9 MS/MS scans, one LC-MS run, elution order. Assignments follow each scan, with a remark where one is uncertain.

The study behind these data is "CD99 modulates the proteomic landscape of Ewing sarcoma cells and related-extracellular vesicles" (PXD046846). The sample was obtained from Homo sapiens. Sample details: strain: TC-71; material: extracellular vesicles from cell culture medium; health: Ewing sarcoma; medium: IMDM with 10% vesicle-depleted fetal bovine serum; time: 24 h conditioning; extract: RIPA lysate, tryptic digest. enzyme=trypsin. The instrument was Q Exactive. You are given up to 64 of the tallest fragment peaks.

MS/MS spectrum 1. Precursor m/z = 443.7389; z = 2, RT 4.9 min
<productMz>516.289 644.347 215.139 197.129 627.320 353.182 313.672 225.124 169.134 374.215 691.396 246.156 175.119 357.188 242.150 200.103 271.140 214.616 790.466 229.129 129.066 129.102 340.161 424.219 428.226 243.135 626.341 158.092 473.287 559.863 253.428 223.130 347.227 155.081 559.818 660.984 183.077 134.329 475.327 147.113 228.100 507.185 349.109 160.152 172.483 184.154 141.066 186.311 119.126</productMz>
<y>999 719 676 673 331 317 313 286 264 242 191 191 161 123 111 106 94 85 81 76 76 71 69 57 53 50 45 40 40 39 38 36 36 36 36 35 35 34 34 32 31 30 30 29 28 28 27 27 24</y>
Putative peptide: ELQAAQAR
Est. probability: 98%
Calculated monoisotopic mass: 885.4668 Da | Explained intensity: 66% | Bond coverage: 6 of 7 | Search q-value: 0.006 | Order not fixed by the main ion series: E1-L2
Peak assignments: 516.289 -> y5; 644.347 -> y6; 215.139 -> a2; 627.320 -> y6-NH3; 353.182 -> b3-H2O; 225.124 -> b2-H2O; 374.215 -> y3; 246.156 -> y2; 175.119 -> y1; 357.188 -> y3-NH3; 242.150 -> int LQ; 200.103 -> int QA; 271.140 -> int QAA; 214.616 -> y4-NH3 2+; 229.129 -> y2-NH3; 424.219 -> b4-H2O; 428.226 -> y4-NH3; 243.135 -> b2; 158.092 -> y1-NH3; 223.130 -> y4 2+

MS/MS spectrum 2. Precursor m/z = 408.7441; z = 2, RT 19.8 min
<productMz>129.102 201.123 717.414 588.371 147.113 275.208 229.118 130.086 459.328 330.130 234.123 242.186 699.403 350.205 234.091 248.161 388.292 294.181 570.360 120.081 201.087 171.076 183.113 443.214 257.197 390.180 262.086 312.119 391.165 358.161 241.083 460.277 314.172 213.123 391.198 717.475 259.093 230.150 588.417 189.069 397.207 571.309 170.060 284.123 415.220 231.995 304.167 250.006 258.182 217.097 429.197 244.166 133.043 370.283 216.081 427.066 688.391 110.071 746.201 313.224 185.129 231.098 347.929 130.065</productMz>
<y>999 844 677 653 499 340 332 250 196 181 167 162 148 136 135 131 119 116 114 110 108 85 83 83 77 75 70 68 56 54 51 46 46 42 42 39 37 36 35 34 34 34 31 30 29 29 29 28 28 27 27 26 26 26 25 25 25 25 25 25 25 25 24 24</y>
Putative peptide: EVEALKK
Est. probability: 55%
Other contenders: VEEALKK, 40%
Two adjacent residues could be the other way round.
Peak assignments (first sequence): 129.102 -> y1-H2O; 201.123 -> a2; 588.371 -> y5; 147.113 -> y1; 275.208 -> y2; 229.118 -> b2; 130.086 -> y1-NH3; 459.328 -> y4; 242.186 -> int LK; 388.292 -> y3; 570.360 -> y5-H2O; 201.087 -> int EA; 257.197 -> y2-H2O; 358.161 -> b3; 314.172 -> int EAL; 258.182 -> y2-NH3; 429.197 -> b4; 370.283 -> y3-H2O; 313.224 -> int ALK; 185.129 -> int AL

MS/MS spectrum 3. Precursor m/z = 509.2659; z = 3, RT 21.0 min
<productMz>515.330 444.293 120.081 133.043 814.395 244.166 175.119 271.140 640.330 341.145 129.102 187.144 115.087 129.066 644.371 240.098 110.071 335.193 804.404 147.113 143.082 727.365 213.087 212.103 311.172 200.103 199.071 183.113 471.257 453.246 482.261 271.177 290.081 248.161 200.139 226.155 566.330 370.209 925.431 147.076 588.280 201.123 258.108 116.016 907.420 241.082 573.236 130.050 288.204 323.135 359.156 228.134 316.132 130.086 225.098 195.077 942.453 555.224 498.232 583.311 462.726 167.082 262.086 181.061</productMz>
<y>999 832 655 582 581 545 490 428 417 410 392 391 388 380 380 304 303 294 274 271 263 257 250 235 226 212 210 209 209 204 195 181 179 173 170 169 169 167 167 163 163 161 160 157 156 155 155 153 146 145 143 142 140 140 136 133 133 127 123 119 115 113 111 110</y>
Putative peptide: AAQVTIQSSGTFSTK
Est. probability: 99%
Calculated monoisotopic mass: 1524.7784 Da | Explained intensity: 34% | Bond coverage: 13 of 14 | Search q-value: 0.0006 | Protein match: Alpha-2-macroglobulin (A2M, Q7SIH1) | Species: Bos taurus | Order not fixed by the main ion series: none
Peak assignments: 120.081 -> Imm-F; 814.395 -> y8; 271.140 -> b3; 640.330 -> y6; 129.102 -> y1-H2O; 115.087 -> a2; 335.193 -> y3; 147.113 -> y1; 143.082 -> b2; 727.365 -> y7; 471.257 -> b5; 453.246 -> b5-H2O; 482.261 -> y4; 248.161 -> y2; 566.330 -> b6-H2O; 370.209 -> b4; 925.431 -> y9-NH3; 130.086 -> y1-NH3; 942.453 -> y9; 583.311 -> y5; 462.726 -> y9-H2O 2+

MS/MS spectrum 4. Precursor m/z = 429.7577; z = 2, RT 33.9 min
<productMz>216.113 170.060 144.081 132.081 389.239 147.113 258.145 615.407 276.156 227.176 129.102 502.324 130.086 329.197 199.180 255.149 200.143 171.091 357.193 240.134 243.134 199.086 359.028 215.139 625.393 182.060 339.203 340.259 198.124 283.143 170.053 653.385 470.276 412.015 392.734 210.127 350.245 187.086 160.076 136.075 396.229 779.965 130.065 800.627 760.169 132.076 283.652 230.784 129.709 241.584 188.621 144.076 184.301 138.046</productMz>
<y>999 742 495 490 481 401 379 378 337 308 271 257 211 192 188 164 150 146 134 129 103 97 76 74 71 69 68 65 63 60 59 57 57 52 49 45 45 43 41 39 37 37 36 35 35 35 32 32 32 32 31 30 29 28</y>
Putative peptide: no reliable match

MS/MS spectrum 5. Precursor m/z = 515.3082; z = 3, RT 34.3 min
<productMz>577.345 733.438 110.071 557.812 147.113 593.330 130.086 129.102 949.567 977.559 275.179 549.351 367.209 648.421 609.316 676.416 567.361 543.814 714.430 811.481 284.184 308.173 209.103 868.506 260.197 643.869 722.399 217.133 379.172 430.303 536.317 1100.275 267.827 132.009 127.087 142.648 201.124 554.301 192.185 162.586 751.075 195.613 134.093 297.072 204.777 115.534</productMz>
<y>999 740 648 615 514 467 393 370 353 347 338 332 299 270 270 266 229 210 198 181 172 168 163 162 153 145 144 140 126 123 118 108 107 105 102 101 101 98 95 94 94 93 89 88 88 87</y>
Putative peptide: (-17.03)-QVRPIVGPFHAVLK
Est. probability: 99%
Calculated monoisotopic mass: 1542.9035 Da | Explained intensity: 74% | Bond coverage: 10 of 13 | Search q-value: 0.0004 | Protein match: Fibulin-1 (FBLN1, P23142) | Species: Homo sapiens | Order not fixed by the main ion series: Q1-R3, P4-I5
Peak assignments: 577.345 -> b5; 733.438 -> b7; 110.071 -> Imm-H; 557.812 -> b10 2+; 147.113 -> y1; 593.330 -> b11 2+; 130.086 -> y1-NH3; 129.102 -> y1-H2O; 949.567 -> a9; 977.559 -> b9; 549.351 -> a5; 367.209 -> b3; 648.421 -> a6; 676.416 -> b6; 567.361 -> y5; 714.430 -> y6; 811.481 -> y7; 284.184 -> y5 2+; 308.173 -> int HAV; 209.103 -> int HA; 868.506 -> y8; 260.197 -> y2; 430.303 -> y4

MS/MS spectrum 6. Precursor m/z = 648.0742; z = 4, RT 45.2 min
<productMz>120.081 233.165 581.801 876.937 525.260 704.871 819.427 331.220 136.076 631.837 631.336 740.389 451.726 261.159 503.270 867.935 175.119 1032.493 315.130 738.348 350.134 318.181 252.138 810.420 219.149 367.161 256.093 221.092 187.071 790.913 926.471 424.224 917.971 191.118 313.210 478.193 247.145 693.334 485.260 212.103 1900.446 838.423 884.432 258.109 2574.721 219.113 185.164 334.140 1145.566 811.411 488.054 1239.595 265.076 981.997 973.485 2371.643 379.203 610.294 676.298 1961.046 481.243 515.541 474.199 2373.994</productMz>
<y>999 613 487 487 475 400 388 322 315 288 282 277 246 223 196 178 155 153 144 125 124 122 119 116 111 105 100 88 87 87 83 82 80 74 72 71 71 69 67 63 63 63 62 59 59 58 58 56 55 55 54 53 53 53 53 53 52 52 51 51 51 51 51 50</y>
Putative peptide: FLYGEQVDGTAFVIFGVQDGDRR
Est. probability: 99%
Calculated monoisotopic mass: 2588.2660 Da | Explained intensity: 86% | Bond coverage: 17 of 22 | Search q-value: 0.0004 | Protein match: Complement C3 (C3, Q2UVX4) | Species: Bos taurus | Order not fixed by the main ion series: F1-L2, G16-D19, G20-D21
Peak assignments: 120.081 -> Imm-F; 233.165 -> a2; 581.801 -> y10 2+; 876.937 -> y16 2+; 525.260 -> y9 2+; 704.871 -> y12 2+; 819.427 -> y15 2+; 331.220 -> y2; 136.076 -> Imm-Y; 631.837 -> y11 2+ M+1; 631.336 -> y11 2+; 740.389 -> y13 2+; 451.726 -> y8 2+; 261.159 -> b2; 503.270 -> y4; 867.935 -> y16-H2O 2+; 175.119 -> y1; 1032.493 -> y9-NH3; 315.130 -> int GEQ; 738.348 -> b6; 350.134 -> int YGE; 318.181 -> int AFV; 252.138 -> y4 2+; 810.420 -> y15-H2O 2+; 219.149 -> int FV-CO; 221.092 -> int YG; 187.071 -> int GE; 790.913 -> y14 2+; 926.471 -> y17 2+; 424.224 -> b3; 191.118 -> int AF-CO; 313.210 -> y2-H2O; 478.193 -> int YGEQ; 247.145 -> int FV; 485.260 -> y4-H2O; 884.432 -> y8-H2O; 258.109 -> int EQ; 219.113 -> int AF; 1145.566 -> y10-NH3; 981.997 -> y18-NH3 2+; 610.294 -> b5; 481.243 -> b4

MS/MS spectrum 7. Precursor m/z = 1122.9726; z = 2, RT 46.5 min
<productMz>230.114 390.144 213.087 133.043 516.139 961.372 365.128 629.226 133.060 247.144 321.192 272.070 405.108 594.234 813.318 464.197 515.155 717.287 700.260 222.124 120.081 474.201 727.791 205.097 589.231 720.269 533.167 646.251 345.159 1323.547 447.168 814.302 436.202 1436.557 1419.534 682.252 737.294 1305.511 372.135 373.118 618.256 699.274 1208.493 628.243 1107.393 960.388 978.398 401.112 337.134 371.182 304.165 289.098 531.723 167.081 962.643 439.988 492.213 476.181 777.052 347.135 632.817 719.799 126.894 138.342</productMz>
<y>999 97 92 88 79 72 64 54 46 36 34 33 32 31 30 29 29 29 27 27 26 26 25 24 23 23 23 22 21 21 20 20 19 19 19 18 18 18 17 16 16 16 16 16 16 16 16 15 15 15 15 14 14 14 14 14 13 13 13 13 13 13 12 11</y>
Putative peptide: QC(+57.02)EDLANFTENMVVFGC(+57.02)PN
Est. probability: 99%
Calculated monoisotopic mass: 2243.9286 Da | Explained intensity: 85% | Bond coverage: 11 of 18 | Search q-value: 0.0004 | Protein match: Complement C3 (C3, Q2UVX4) | Species: Bos taurus | Order not fixed by the main ion series: Q1-C2, E3-D4, N7-F8, T9-E10, N11-V14
Peak assignments: 230.114 -> y2; 390.144 -> y3; 213.087 -> y2-NH3; 133.043 -> Imm-C(cam); 516.139 -> b4-NH3; 961.372 -> b8-NH3; 365.128 -> int FGC(+57.02); 629.226 -> b5-NH3; 133.060 -> y1; 247.144 -> int VF; 272.070 -> b2-NH3; 405.108 -> int C(+57.02)ED; 594.234 -> y5; 813.318 -> b7-H2O; 464.197 -> int VFGC(+57.02); 515.155 -> b4-H2O; 717.287 -> b6; 700.260 -> b6-NH3; 120.081 -> Imm-F; 474.201 -> int ENMV; 205.097 -> int FG; 533.167 -> b4; 646.251 -> b5; 345.159 -> int NMV; 447.168 -> y4; 814.302 -> b7-NH3; 1436.557 -> b12-NH3; 1305.511 -> b11-NH3; 372.135 -> y3-H2O; 373.118 -> y3-NH3; 618.256 -> a5; 699.274 -> b6-H2O; 1208.493 -> b10; 628.243 -> b5-H2O; 960.388 -> b8-H2O; 978.398 -> b8; 401.112 -> b3-NH3; 304.165 -> int VFG; 289.098 -> b2; 476.181 -> int TENM

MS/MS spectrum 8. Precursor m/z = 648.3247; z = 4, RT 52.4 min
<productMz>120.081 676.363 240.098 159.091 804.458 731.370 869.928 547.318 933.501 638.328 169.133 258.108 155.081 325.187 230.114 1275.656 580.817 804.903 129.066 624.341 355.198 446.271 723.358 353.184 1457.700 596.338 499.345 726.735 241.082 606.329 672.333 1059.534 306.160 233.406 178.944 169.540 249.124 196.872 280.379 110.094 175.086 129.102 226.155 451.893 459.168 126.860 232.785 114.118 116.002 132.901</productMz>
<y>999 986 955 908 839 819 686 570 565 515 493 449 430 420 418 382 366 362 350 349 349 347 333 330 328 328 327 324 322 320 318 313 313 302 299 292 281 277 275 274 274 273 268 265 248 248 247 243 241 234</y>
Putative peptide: EQLGPVTQEFWDNLEKETASLR
Est. probability: 99%
Calculated monoisotopic mass: 2589.2711 Da | Explained intensity: 58% | Bond coverage: 11 of 21 | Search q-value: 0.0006 | Protein match: Apolipoprotein A-I (APOA1, P15497) | Species: Bos taurus | Order not fixed by the main ion series: E1-Q2, L3-V6, T7-E9, N13-L14, A19-R22
Peak assignments: 120.081 -> Imm-F; 676.363 -> y6; 240.098 -> b2-H2O; 159.091 -> Imm-W; 804.458 -> y7; 731.370 -> y12 2+; 547.318 -> y5; 933.501 -> y8; 638.328 -> y11 2+; 258.108 -> b2; 155.081 -> int GP; 230.114 -> a2; 1275.656 -> y11; 580.817 -> y10 2+; 804.903 -> y13 2+; 624.341 -> b6; 355.198 -> int GPVT; 446.271 -> y4; 353.184 -> b3-H2O; 596.338 -> a6; 241.082 -> b2-NH3; 606.329 -> b6-H2O

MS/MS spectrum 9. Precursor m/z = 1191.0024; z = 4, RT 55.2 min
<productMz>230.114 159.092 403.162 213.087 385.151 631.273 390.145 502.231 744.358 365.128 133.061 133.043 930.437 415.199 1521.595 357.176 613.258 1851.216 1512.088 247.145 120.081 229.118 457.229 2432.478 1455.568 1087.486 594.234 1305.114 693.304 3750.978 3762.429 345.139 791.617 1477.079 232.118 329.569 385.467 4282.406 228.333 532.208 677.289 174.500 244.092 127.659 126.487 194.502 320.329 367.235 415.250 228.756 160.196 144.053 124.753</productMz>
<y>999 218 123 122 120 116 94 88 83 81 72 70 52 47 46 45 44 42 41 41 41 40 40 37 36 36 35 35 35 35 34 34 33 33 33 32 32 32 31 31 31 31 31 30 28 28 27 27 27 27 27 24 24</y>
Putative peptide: DTWVELWPEAEEC(+57.02)QDEENQKQC(+57.02)EDLANFTENMVVFGC(+57.02)PN
Est. probability: 90%
Calculated monoisotopic mass: 4759.9724 Da | Explained intensity: 72% | Bond coverage: 10 of 38 | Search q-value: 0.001 | Protein match: Complement C3 (C3, Q2UVX4) | Species: Bos taurus | Order not fixed by the main ion series: D1-W3, P8-V33, F35-G36
Peak assignments: 230.114 -> y2; 159.092 -> Imm-W; 403.162 -> b3; 213.087 -> y2-NH3; 385.151 -> b3-H2O; 631.273 -> b5; 390.145 -> y3; 502.231 -> b4; 744.358 -> b6; 365.128 -> int FGC(+57.02); 133.061 -> y1; 133.043 -> Imm-C(cam); 930.437 -> b7; 415.199 -> int WVE; 613.258 -> b5-H2O; 247.145 -> int VF; 120.081 -> Imm-F; 229.118 -> int VE; 594.234 -> y5; 693.304 -> y6; 345.139 -> int TEN; 244.092 -> int QD